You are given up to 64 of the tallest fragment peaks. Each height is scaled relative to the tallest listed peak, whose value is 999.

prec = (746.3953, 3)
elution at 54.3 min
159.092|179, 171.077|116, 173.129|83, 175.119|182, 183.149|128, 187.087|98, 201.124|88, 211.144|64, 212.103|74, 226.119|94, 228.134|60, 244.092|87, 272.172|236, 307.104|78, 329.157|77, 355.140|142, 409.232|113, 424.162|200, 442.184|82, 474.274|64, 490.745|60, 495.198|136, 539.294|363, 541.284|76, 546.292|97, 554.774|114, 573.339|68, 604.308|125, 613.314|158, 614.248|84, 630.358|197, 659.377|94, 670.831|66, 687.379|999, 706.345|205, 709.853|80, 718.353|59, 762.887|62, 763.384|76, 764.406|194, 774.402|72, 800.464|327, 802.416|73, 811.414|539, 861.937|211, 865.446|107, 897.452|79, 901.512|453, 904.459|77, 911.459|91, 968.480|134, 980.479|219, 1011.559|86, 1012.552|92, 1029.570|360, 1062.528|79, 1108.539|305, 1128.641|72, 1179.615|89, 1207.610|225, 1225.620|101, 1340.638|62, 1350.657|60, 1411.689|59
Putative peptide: DGRPLPQTDQVQTLGGGEVLR picked at isotope +1
How sure: probable
Calculated mass: 2235.1608 Da
Matched intensity: 55%
Protein match: Hemicentin-1 (HMCN1, Q96RW7)
Taxon: Homo sapiens
Stretches of unproven order: D1-R3, P4-L5, P6-Q7, G17-L20
Assigned peaks:
| m/z | ion |
|---|---|
| 175.119 | y1 |
| 183.149 | int. PL-CO |
| 211.144 | int. PL |
| 226.119 | int. PQ |
| 228.134 | int. QV |
| 244.092 | int. DQ |
| 329.157 | b3 |
| 490.745 | b9 2+ |
| 539.294 | b5 |
| 554.774 | b10 2+ |
| 573.339 | y5 |
| 604.308 | b11 2+ |
| 630.358 | y6 |
| 687.379 | y7 |
| 709.853 | b13-H2O 2+ |
| 764.406 | b7 |
| 800.464 | y8 |
| 865.446 | b8 |
| 901.512 | y9 |
| 980.479 | b9 |
| 1011.559 | y10-H2O |
| 1012.552 | y10-NH3 |
| 1029.570 | y10 |
| 1108.539 | b10 |
| 1128.641 | y11 |
| 1179.615 | a11 |
| 1207.610 | b11 |

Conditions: Organism: Homo sapiens. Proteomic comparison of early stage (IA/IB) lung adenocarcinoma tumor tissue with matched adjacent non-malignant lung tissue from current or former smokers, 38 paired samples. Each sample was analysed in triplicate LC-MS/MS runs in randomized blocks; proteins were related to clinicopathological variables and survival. Conditions of this sample: material: lung tissue; clinical group: lung adenocarcinoma tumor; method: nanoLC-MS/MS, Q Exactive Plus, data-dependent, label-free. Protein digestion was performed with trypsin. The spectra were recorded with HCD fragmentation.